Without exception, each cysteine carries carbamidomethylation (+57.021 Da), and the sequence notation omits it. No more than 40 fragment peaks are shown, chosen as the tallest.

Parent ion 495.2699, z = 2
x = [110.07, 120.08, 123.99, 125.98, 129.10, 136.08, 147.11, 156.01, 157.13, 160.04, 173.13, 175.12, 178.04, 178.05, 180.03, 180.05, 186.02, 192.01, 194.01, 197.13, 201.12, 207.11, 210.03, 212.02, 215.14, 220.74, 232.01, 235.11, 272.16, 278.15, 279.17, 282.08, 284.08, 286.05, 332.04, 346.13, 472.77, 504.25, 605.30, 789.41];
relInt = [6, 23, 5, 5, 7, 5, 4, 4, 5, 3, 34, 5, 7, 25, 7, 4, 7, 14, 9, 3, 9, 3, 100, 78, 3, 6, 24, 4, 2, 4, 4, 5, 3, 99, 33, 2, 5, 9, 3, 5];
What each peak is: [(129.10, "y_1-H2O"), (147.11, "y_1"), (173.13, "a_2"), (201.12, "b_2"), (272.16, "b_3"), (278.15, "y_2"), (504.25, "y_4"), (605.30, "y_5"), (789.41, "y_7")]
Ranked matches:
#1 SIAITPEMK (fairly confident)
Modified residues: none | Calculated monoisotopic mass: 988.5263 Da | Mass error: -1.1 ppm | Bond coverage: 6 of 8 | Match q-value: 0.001 | Measured neutral mass: 988.525 Da

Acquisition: Proteolysis was carried out with trypsin. The spectra were recorded on Orbitrap Fusion. Multiply charged fragments may be listed at their singly charged m/z, since the data were charge-deconvoluted.